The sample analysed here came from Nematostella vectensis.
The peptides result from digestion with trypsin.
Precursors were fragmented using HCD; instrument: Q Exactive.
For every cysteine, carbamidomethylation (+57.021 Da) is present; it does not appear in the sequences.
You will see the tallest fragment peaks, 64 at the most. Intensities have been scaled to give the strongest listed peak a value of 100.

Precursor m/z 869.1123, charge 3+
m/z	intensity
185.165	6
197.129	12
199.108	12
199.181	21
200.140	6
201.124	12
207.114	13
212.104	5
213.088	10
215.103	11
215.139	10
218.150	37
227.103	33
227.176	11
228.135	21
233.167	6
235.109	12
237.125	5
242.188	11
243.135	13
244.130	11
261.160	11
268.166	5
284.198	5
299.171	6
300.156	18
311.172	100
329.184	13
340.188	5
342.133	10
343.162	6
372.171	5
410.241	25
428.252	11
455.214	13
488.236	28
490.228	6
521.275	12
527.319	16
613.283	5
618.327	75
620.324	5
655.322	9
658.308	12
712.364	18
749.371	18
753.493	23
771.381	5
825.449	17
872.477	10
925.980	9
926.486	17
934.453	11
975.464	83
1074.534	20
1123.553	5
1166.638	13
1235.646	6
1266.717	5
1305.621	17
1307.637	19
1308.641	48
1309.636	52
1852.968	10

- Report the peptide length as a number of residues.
  22 residues.

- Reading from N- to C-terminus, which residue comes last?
  K (lysine).

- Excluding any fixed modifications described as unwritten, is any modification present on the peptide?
  None.

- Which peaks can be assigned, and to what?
  261.160: y2 +NK, 521.275: y4 +PY, 618.327: y5 +P, 749.371: y6 +M, 975.464: y8 +PE, 488.236: y8++, 1074.534: y9 +V, 215.103: b2 +VD, 658.308: b6, 771.381: b7 +L, 934.453: b8 +Y, 1305.621: b11 +WQG, 244.130: y2-NH3, 284.198: int. GLI, 299.171: int. QGL, 372.171: int. WQG, 428.252: int. SNIL

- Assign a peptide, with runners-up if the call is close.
  VDESNILYWQGLIVPEMPPYNK (high)

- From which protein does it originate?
  E2 ubiquitin-conjugating enzyme (NEMVEDRAFT_v1g235862, A7SRR4), residues 27 to 48.

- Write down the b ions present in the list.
  b2, b6, b7, b8 and b11.

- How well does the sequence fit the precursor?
  The calculated m/z is 869.1051, so the error is +8.3 ppm.

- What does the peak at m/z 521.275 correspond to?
  m/z 521.275 represents y4, namely the last 4 residues (PYNK), charge 1+.